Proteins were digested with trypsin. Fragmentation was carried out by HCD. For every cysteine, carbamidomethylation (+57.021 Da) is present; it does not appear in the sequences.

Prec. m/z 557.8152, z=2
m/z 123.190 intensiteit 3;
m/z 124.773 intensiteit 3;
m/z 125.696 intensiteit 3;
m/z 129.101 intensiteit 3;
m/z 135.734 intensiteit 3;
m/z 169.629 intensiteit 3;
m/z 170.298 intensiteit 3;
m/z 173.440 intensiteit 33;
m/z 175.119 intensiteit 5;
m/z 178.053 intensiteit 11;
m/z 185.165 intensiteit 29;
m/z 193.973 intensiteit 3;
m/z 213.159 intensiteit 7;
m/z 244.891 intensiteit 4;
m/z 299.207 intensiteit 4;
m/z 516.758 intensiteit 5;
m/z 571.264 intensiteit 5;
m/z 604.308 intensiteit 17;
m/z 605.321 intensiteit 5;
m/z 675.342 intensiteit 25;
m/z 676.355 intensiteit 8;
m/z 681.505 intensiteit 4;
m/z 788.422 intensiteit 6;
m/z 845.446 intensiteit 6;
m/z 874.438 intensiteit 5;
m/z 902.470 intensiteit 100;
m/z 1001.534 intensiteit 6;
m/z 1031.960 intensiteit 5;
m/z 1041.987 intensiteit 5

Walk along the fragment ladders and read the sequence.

The precursor m/z of 557.8152 at charge 2+ translates to a neutral mass of 1113.616 Da.

y fragments, read from the C-terminus, starting with one water and one proton (19.018):
y1 175.119: +156.101 = R
y? 604.308: +429.189 = an unassigned stretch
y? 675.342: +71.034 = A
y? 788.422: +113.080 = L/I
y? 845.446: +57.024 = G
y? 902.470: +57.024 = G
y? 1001.534: +99.064 = V
Spacing between the final y ion and MH+: 113.09 = L/I

Sequence with mass gaps: LVGGLA<429.189>R. L stands for leucine or isoleucine, which have the same mass.

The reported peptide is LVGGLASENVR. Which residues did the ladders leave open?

429.189: SENV, 429.186 by calculation
The peptide's calculated mass is 1113.614 Da.

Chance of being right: 99%
Peak assignments: y1+ (175.12), a2+ (185.17), b2+ (213.16), y5+ (604.31), y6+ (675.34), y7+ (788.42), y8+ (845.45), y9+ (902.47), y10+ (1001.53)